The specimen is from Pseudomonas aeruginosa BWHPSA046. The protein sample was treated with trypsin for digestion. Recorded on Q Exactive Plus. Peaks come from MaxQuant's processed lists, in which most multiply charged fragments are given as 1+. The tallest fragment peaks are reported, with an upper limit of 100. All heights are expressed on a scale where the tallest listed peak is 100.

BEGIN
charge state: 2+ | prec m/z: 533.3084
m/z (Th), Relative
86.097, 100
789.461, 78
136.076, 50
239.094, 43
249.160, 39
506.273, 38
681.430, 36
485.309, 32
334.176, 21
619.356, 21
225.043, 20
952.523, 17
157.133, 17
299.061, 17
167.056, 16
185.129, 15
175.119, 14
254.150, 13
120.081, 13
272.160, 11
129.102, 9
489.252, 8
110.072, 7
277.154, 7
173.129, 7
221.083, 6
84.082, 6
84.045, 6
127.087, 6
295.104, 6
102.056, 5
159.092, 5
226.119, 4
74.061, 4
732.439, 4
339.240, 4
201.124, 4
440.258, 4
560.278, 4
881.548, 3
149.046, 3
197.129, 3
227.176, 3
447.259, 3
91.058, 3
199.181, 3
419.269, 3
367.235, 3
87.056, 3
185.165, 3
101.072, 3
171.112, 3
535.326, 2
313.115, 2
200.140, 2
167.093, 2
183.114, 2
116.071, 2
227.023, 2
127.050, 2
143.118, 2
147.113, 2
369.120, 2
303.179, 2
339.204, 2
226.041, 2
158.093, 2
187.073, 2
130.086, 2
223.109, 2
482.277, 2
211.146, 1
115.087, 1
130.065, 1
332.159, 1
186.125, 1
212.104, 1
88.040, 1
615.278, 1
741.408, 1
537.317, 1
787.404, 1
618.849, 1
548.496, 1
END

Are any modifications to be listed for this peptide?
No, none.

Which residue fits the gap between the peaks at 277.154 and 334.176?
Observed 57.022, residue mass 57.021, matched to glycine (G).

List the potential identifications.
LYGLLPYAR - 0.99

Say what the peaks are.
y_1+ +R 175.12; y_4+ +PYA 506.27; y_5+ +L 619.36; y_6+ +L 732.44; y_7+ +G 789.46; y_8+ +Y 952.52; b_2+ +LY 277.15; b_3+ +G 334.18; b_4+ +L 447.26; y_1-NH3+ 158.09; a_2+ 249.16; int. GL-CO 143.12; int. GL 171.11; int. LL-CO 199.18; int. LP 211.15; int. LL 227.18; int. PYA 332.16; immonium L/I 86.10; immonium Y 136.08

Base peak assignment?
For m/z 86.097, the assignment is immonium L/I: the immonium ion of leucine or isoleucine.